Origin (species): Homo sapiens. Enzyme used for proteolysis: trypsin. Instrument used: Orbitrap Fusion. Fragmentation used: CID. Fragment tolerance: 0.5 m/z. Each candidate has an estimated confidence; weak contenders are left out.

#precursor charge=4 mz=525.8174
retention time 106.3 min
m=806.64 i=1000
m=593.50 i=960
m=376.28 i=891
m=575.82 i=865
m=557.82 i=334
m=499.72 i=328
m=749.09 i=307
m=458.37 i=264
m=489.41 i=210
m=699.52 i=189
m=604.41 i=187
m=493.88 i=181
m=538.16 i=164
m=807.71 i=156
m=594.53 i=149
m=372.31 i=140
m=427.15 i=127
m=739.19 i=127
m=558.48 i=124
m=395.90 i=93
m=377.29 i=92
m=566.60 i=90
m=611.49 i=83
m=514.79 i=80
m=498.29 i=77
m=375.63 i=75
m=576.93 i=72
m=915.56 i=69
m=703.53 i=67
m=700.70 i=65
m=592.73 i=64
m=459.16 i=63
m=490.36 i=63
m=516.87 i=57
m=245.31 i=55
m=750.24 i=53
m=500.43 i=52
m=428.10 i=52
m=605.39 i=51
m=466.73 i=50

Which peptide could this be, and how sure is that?
(tmt)-VEGEIK(tmt)APDVDIK(tmt)
Reliability: 98%
Alternatives: none

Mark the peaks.
y1 376.28, y2 489.41, y2++ 245.31, y3 604.41, y4 703.53, y6 915.56, y7++ 493.88, b6++ 557.82, b7++ 593.50, b9++ 699.52, b10++ 749.09, b11++ 806.64, b2 or y6++ 458.37, y1 iso1 377.29, y2 iso1 490.36, y3 iso1 605.39

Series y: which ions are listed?
y1, y2, y3, y4, y6 and y7.